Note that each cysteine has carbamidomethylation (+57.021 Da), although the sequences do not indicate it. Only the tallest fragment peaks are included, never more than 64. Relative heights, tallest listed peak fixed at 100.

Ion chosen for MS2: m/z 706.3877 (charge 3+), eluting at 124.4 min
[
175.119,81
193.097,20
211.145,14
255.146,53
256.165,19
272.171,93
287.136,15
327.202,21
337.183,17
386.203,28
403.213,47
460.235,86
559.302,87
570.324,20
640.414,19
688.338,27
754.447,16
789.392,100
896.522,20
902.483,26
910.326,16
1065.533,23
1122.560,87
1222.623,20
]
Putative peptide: VSQAIALAAAVGYLTEVGMPR
Assignment confidence: firm, 99%
Next best: none close
Mods: none | Chemical formula: C94H157N25O28S | Calculated mass: 2116.1351 Da | Backbone bonds with an ion: 14 of 20 | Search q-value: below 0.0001 | Measured neutral mass: 2116.141 Da | Order not shown by the fragments: V1-A4, I5-A6, L7-A8
Fragment matches: 175.119 y1, 255.146 y2-17, 256.165 int AIA, 272.171 y2, 287.136 int SQA, 327.202 int ALAA, 386.203 b4, 403.213 y3, 460.235 y4, 559.302 y5, 570.324 b6, 688.338 y6, 754.447 b8, 789.392 y7, 896.522 b10, 902.483 y8, 1065.533 y9, 1122.560 y10

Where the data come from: Sampled organism(s): Microbacterium sp. Conditions of this sample: strain: HG3. Protease used: trypsin. Mass spectrometer: Q Exactive HF.